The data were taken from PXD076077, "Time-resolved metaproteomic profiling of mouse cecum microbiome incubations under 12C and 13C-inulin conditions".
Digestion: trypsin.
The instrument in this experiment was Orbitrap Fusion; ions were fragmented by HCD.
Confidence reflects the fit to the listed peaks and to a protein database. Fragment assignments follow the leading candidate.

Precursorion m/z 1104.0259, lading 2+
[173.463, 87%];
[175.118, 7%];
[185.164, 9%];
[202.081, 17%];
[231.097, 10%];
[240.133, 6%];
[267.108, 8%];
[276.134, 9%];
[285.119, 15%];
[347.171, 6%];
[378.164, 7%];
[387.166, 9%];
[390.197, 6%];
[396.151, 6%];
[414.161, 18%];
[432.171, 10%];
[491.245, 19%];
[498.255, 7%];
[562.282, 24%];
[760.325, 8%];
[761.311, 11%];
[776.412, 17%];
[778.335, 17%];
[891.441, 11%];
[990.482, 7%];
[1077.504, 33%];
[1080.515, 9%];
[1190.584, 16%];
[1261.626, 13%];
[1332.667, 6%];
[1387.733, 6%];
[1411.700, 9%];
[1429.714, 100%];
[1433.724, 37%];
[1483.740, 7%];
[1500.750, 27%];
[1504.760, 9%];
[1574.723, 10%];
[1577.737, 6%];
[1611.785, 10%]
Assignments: 390.197 = y3 +NEK, 491.245 = y4 +T, 562.282 = y5 +A, 776.412 = y7 +TI, 891.441 = y8 +D, 1077.504 = y10 +GE, 1190.584 = y11 +I, 1261.626 = y12 +A, 1332.667 = y13 +A, 1429.714 = y14 +P, 1500.750 = y15 +A, 202.081 = b2 +NS, 432.171 = b4 +TE, 778.335 = b7 +FQA, 1411.700 = y14-H2O, 1611.785 = y16-NH3, 285.119 = b3-H2O, 414.161 = b4-H2O, 760.325 = b7-H2O, 761.311 = b7-NH3, 231.097 = internal-TE, 240.133 = internal-APA, 276.134 = internal-FQ, 347.171 = internal-FQA, 378.164 = internal-TEF
Assignment: NSTEFQAPAAIGEDTIATNEK
P(correct): 0.99
Formula: C93H147N25O37 | Matched intensity: 65% | Observed mass: 2206.037 Da